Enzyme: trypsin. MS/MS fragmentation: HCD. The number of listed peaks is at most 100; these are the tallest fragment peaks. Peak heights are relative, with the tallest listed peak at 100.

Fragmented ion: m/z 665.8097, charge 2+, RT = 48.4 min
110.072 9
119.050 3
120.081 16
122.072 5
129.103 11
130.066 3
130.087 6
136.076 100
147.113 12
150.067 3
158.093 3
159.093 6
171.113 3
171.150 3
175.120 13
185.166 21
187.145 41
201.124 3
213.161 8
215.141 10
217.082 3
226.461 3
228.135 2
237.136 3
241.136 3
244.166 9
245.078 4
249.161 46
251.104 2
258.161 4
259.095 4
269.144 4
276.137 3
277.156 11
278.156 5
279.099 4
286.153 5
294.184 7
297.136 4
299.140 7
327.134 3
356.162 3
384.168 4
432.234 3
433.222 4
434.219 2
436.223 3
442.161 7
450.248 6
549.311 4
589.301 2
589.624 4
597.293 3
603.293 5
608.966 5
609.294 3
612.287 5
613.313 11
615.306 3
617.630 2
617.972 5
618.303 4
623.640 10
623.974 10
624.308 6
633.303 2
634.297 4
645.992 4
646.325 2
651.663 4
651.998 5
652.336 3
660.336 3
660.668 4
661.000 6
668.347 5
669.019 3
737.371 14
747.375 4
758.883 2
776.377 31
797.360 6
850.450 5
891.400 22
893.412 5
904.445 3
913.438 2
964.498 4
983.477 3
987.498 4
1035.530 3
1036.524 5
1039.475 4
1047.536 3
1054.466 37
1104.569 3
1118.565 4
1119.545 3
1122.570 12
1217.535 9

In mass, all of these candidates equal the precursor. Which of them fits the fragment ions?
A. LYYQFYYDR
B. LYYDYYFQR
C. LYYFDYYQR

Choice B, LYYDYYFQR.

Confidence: 99%
Ion assignments: 120.081 imm F | 136.076 imm Y | 158.093 y1-NH3 | 175.120 y1 | 249.161 a2 | 251.104 int YD-CO | 276.137 int FQ | 277.156 b2 | 279.099 int YD | 286.153 y2-NH3 | 299.140 int YY-CO | 327.134 int YY | 432.234 y3-H2O | 433.222 y3-NH3 | 442.161 int YYD | 450.248 y3 | 613.313 y4 | 776.377 y5 | 891.400 y6 | 1054.466 y7 | 1217.535 y8